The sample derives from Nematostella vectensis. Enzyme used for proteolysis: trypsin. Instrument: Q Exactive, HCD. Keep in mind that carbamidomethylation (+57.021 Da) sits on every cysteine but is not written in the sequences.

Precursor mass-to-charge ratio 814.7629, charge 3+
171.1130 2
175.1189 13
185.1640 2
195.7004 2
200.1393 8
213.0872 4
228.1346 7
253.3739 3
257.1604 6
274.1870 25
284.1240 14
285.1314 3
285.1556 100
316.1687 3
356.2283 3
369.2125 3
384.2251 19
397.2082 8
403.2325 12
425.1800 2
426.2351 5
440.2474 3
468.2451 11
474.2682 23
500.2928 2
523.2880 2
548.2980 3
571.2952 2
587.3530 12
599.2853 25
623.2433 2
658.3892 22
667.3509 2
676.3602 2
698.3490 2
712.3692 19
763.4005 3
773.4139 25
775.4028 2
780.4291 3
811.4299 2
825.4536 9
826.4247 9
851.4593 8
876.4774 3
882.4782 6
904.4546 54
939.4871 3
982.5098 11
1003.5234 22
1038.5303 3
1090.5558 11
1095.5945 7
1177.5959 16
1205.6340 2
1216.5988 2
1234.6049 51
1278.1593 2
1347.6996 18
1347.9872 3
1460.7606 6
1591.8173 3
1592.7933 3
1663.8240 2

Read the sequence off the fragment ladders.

The neutral mass calculated from the precursor m/z 814.7629 and charge 3+ is 2441.267 Da.

Starting from water plus a proton (19.018), the y series reads from the C-terminus:
y1 175.1189: +156.1011 = R
y2 274.1870: +99.0681 = V
y3 403.2325: +129.0455 = E
y4 474.2682: +71.0357 = A
y5 587.3530: +113.0848 = L/I
y6 658.3892: +71.0362 = A
y7 773.4139: +115.0247 = D
y8 904.4546: +131.0407 = M
y9 1003.5234: +99.0688 = V
y10 1090.5558: +87.0324 = S
y11 1177.5959: +87.0401 = S
y12 1234.6049: +57.0090 = G
y13 1347.6996: +113.0947 = L/I
y15 1591.8173: +244.1177 = a gap (could be F + P, or L/I + M, in either order)
Interval from the last y ion to the full peptide (MH+): 850.46 = a gap of unknown composition

b series (read from the N-terminus; start 1.007, a proton):
b 285.1556: +284.1483 = a gap (could be Q + R, in either order)
b 384.2251: +99.0695 = V
b 667.3509: +283.1258 = a gap (could be P + W, in either order)
b 780.4291: +113.0782 = L/I
b 851.4593: +71.0302 = A
b 982.5098: +131.0505 = M
b 1095.5945: +113.0847 = L/I

So far the sequence reads <gap 284.1483>V<gap 283.1258>LAMLLGSSVMDALAEVR, with masses in place of the unread parts. L stands for leucine or isoleucine, which have the same mass.

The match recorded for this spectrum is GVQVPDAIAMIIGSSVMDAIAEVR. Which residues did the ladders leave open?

284.1483: GVQ, 284.148 by calculation
283.1258: PDA, 283.117 by calculation
Whole peptide: calculated 2441.266 Da, measured 2441.267.

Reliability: 0.99
Annotation: 171.1130 -> int IG | 175.1189 -> y1+ | 200.1393 -> int VQ-CO | 213.0872 -> int PD | 228.1346 -> int VQ | 257.1604 -> a3+ | 274.1870 -> y2+ | 284.1240 -> int PDA | 285.1556 -> b3+ | 316.1687 -> int IAM | 356.2283 -> a4+ | 384.2251 -> b4+ | 397.2082 -> int PDAI | 403.2325 -> y3+ | 468.2451 -> int PDAIA | 474.2682 -> y4+ | 587.3530 -> y5+ | 599.2853 -> int PDAIAM | 658.3892 -> y6+ | 667.3509 -> b7+ | 763.4005 -> b8-NH3+ | 773.4139 -> y7+ | 780.4291 -> b8+ | 851.4593 -> b9+ | 904.4546 -> y8+ | 982.5098 -> b10+ | 1003.5234 -> y9+ | 1090.5558 -> y10+ | 1095.5945 -> b11+ | 1177.5959 -> y11+ | 1216.5988 -> y12-H2O+ | 1234.6049 -> y12+ | 1347.6996 -> y13+ | 1460.7606 -> y14+ | 1591.8173 -> y15+